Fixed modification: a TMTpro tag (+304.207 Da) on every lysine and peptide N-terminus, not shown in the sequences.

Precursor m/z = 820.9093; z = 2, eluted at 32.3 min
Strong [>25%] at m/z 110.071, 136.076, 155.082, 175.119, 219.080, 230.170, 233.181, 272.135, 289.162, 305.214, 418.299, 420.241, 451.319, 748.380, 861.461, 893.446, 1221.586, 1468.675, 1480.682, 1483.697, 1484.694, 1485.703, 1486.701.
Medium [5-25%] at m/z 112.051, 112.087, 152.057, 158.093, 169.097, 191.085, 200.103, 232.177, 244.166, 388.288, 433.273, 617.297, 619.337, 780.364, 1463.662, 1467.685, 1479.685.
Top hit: DAQELYAAGENR (99%)
Precursor error: -5.2 ppm | Explained intensity: 48% | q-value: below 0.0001 | Protein match: Annexin A11 (ANXA11, P50995) | Protein positions: 360-371 | Precursor neutral mass: 1639.804 Da | Order not shown by the fragments: A2-Q3, A7-E10
Assignments: 112.087: immonium R-NH3; 136.076: immonium Y; 158.093: y(1)-NH3; 175.119: y(1); 200.103: int(AQ); 272.135: y(2)-NH3; 289.162: y(2); 305.214: tag ion; 420.241: b(1); 617.297: y(6); 619.337: b(3); 748.380: b(4); 780.364: y(7); 861.461: b(5); 893.446: y(8); 1221.586: y(11)

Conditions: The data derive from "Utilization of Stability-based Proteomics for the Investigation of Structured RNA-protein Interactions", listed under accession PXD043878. The sample was obtained from Homo sapiens. Conditions of this sample: strain: LNCaP; material: nuclear lysate. The proteins underwent trypsin digestion. How were the spectra acquired? On Orbitrap Exploris 480, using HCD.